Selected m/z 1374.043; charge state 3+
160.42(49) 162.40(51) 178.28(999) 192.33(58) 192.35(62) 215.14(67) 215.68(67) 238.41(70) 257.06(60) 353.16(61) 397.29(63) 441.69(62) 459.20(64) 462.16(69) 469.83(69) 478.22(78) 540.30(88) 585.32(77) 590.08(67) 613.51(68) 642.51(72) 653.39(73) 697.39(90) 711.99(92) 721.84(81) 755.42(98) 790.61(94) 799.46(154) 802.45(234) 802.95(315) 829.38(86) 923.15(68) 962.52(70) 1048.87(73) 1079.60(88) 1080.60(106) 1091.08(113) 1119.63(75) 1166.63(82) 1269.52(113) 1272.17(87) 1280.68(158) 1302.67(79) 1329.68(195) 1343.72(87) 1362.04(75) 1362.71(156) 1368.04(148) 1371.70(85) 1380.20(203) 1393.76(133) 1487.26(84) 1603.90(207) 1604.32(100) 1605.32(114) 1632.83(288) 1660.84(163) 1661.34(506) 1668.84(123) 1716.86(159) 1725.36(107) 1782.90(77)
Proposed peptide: LTLSELQGGSFTITNGGTFGSLM(ox)STPILNSPQVGILGMHK
Est. probability: 0.60
Other candidates: nothing close
Precursor neutral mass: 4119.107 Da
Peak labels:
585.32  y5
755.42  y7
1079.60  y10
540.30  y10²⁺
1166.63  y11
1280.68  y12
1393.76  y13
697.39  y13²⁺
1603.90  y15
802.45  y15²⁺
1302.67  y38³⁺
215.14  b2
1368.04  p-H2O³⁺
802.95  y15²⁺ isotope
1080.60  y10 isotope

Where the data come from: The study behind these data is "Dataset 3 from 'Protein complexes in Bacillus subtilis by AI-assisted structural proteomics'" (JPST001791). Derived from Bacillus subtilis subsp. subtilis str. 168. Recorded for this sample: strain: 168; material: cells, soluble proteome; treatment: in-cell crosslinking with DSSO; extract: crosslinked peptides enriched by cation exchange and size exclusion chromatography. Protein digestion was performed with trypsin. Instrument used: Orbitrap Fusion Lumos.